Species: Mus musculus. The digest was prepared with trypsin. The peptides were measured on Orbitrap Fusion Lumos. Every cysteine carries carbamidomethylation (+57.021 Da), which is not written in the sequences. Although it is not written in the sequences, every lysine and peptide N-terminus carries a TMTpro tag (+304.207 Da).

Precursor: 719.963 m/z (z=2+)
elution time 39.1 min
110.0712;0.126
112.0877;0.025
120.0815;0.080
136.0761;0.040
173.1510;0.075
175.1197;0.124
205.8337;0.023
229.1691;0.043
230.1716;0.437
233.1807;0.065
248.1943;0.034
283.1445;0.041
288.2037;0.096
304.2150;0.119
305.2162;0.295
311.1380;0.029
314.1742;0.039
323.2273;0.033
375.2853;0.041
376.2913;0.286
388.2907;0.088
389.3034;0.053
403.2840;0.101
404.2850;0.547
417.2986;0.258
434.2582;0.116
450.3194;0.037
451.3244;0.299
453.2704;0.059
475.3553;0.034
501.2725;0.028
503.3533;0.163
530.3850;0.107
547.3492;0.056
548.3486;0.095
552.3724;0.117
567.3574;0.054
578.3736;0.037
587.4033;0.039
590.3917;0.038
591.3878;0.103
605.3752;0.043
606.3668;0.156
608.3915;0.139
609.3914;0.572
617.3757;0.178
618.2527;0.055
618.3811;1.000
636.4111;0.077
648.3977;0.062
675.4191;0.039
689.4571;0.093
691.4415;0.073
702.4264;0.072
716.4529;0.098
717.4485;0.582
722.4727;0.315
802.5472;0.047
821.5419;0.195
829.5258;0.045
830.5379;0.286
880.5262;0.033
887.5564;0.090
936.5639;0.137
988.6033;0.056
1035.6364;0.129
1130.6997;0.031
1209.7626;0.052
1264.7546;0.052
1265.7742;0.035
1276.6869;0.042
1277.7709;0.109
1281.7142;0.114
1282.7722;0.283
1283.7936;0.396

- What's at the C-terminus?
  K, lysine.

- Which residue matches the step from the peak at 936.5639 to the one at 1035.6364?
  The two peaks differ by 99.0725; this matches valine (V), residue mass 99.0684.

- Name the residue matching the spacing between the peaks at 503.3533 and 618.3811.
  Subtraction gives 115.0278, which matches the residue mass of aspartate (D) (115.0269).

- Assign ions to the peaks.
    451.32 y1
  552.37 y2
  609.39 y3
  722.47 y4
  821.54 y5
  936.56 y6
  1035.64 y7
  404.29 b1
  503.35 b2
  618.38 b3
  717.45 b4
  830.54 b5
  887.56 b6
  988.60 b7
  591.39 y3-H2O
  376.29 a1
  475.36 a2
  590.39 a3
  689.46 a4
  314.17 internal VDV
  305.22 intact tag

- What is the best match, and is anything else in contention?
  VVDVIGTK
Probability correct: 0.99

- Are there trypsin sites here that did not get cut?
  Zero.

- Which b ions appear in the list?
  b1, b2, b3, b4, b5, b6 and b7.